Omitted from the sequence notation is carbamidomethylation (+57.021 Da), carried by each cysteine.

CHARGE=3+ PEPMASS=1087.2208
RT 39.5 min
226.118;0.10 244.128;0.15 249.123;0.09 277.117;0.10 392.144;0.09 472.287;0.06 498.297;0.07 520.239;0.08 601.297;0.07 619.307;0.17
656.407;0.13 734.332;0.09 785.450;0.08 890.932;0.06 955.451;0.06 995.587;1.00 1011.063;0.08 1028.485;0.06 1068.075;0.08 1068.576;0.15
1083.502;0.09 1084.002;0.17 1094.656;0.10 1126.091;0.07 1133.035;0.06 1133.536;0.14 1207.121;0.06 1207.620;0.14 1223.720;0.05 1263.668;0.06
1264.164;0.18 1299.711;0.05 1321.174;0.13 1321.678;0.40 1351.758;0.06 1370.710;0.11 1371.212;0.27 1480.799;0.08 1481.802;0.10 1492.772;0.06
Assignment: FEDKVDLYDDRGNLVEEQVPLEALSPLR
Confidence: 99%
Modified residues: none
Theoretical neutral mass: 3258.6408 Da
Matched intensity: 77%
From protein: Methyl-coenzyme M reductase I subunit beta (mcrB, O27236)
Position in protein: 4-31
Organism: Methanothermobacter thermautotrophicus
Order not fixed by the main ion series: F1-E2, Y8-D9, D10-V15, E17-Q18, P20-L21, A23-L24, S25-R28
Peak annotations: 244.128 (internal-DK); 249.123 (a(2)); 277.117 (b(2)); 392.144 (b(3)); 472.287 (y(4)); 498.297 (y(9)^2); 520.239 (b(4)); 601.297 (b(5)-H2O); 619.307 (b(5)); 656.407 (y(6)); 734.332 (b(6)); 785.450 (y(7)); 995.587 (y(9)); 1068.075 (y(19)^2); 1068.576 (y(19)^2 isotope); 1083.502 (b(18)^2); 1084.002 (b(18)^2 isotope); 1094.656 (y(10)); 1133.035 (b(19)^2); 1133.536 (b(19)^2 isotope); 1207.121 (y(21)^2); 1207.620 (y(21)^2 isotope); 1263.668 (y(22)^2); 1321.174 (y(23)^2); 1351.758 (y(12)); 1370.710 (y(24)^2); 1371.212 (y(24)^2 isotope); 1480.799 (y(13)); 1481.802 (y(13) isotope)

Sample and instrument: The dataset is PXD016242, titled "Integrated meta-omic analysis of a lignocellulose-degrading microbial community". Sample details: organism: SEM1b microbial consortium (Ruminiclostridium thermocellum, Coprothermobacter proteolyticus, Methanothermobacter thermautotrophicus and others); material: cells from culture; medium: spruce cellulose medium; time: 18 h. For digestion, trypsin was used. MS instrument: Q Exactive | fragmentation: HCD.